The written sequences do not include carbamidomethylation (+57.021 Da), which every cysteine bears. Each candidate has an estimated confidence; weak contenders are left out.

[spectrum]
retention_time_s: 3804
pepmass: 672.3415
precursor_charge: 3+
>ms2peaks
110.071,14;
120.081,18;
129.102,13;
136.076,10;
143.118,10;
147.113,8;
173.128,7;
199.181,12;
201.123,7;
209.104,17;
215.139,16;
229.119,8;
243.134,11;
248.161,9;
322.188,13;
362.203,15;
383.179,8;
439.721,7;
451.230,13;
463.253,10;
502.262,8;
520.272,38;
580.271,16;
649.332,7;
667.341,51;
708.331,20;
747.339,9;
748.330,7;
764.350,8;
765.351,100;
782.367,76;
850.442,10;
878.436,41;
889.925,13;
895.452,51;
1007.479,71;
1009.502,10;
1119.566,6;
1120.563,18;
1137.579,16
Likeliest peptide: AHLEEQGIEILDFGTNTK
Confidence in the match: 0.99
PTMs: none | Chemical formula: C88H139N23O31 | Calculated monoisotopic mass: 2014.0007 Da | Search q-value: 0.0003 | Neutral mass: 2014.003 Da | Residues the ladder does not order: A1-H2
Fragment annotation: 110.071 -> imm. H, 120.081 -> imm. F, 129.102 -> y1-H2O, 147.113 -> y1, 201.123 -> internal LD-CO, 209.104 -> b2, 215.139 -> internal LE-CO, 229.119 -> internal LD, 243.134 -> internal LE, 248.161 -> y2, 322.188 -> b3, 362.203 -> y3, 383.179 -> b7(2+), 439.721 -> b8(2+), 451.230 -> b4, 463.253 -> y4, 502.262 -> y5-H2O, 520.272 -> y5, 580.271 -> b5, 649.332 -> y6-H2O, 667.341 -> y6, 708.331 -> b6, 747.339 -> b7-H2O, 748.330 -> b7-NH3, 764.350 -> y7-H2O, 765.351 -> b7, 782.367 -> y7, 850.442 -> a8, 878.436 -> b8, 895.452 -> y8, 1007.479 -> b9, 1119.566 -> y10-H2O, 1120.563 -> b10, 1137.579 -> y10

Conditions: The enzyme used for digestion was trypsin. Acquired on Orbitrap Exploris 480 with HCD.